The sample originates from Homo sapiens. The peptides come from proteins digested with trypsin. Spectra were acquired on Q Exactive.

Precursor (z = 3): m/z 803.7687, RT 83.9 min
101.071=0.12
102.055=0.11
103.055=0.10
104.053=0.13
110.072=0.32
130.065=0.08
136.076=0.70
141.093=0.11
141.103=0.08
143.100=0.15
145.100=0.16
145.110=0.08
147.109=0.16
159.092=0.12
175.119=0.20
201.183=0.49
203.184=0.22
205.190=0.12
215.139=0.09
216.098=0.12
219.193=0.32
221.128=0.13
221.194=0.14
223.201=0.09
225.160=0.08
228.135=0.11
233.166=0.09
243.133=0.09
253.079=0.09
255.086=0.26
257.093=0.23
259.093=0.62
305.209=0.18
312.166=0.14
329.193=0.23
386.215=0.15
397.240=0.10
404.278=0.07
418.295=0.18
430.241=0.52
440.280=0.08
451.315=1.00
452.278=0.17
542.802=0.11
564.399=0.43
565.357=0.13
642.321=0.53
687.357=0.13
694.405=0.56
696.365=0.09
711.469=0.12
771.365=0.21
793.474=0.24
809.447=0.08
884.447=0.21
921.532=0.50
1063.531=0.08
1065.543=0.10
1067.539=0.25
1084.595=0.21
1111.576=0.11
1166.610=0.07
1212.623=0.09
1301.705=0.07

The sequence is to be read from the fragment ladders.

Precursor m/z 803.7687 at 3+ works out to 2408.284 Da neutral mass.

y series (read from the C-terminus; start 19.018, water plus a proton):
y1 175.119: +156.101 = R
y3 329.193: +154.074 = a gap, perhaps G + P
y4 430.241: +101.048 = T
y6 642.321: +212.080 = a gap, perhaps D + P
y7 771.365: +129.044 = E
y8 884.447: +113.082 = L/I
y(n) 1111.576: +227.129 = a gap, perhaps A + R, or L/I + N, or Q + V
y(n) 1212.623: +101.047 = T
MH+ - last y ion: 1196.67 = a stretch that the mass alone does not identify

For the b series, read from the N-terminus and start from a proton (1.007):
b1 452.278: +451.271 = F with the terminal +304.21
b2 565.357: +113.079 = L/I
b3 694.405: +129.048 = E
b4 793.474: +99.069 = V
b5 921.532: +128.058 = Q
b6 1084.595: +163.063 = Y

From b 1084.595, y 1212.623 and the neutral mass: 113.08 = L/I

Reading, N- to C-terminus: [iTRAQ8plex]-FLEVQYLT<gap 227.129>LE<gap 212.080>T<gap 154.074>R (unresolved stretches are given as masses). Read L as L or I.

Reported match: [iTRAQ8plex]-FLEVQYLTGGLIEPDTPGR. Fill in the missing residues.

GGL accounts for the 227.129 gap (calc. 227.127).
PD accounts for the 212.080 gap (calc. 212.080).
PG accounts for the 154.074 gap (calc. 154.074).
Calculated mass 2408.289 Da; observed 2408.284 Da.

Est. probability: 99%
Peak assignments: Imm-Q (101.07) | Imm-E (102.06) | Imm-Y (136.08) | y1 (175.12) | internal-TGG (216.10) | internal-GGL (228.14) | y3-17 (312.17) | y3 (329.19) | y4 (430.24) | b1 (452.28) | b2 (565.36) | y6 (642.32) | b3 (694.41) | y7 (771.37) | b4 (793.47) | y8 (884.45) | b5 (921.53) | b6 (1084.60) | y11 (1111.58) | y12 (1212.62)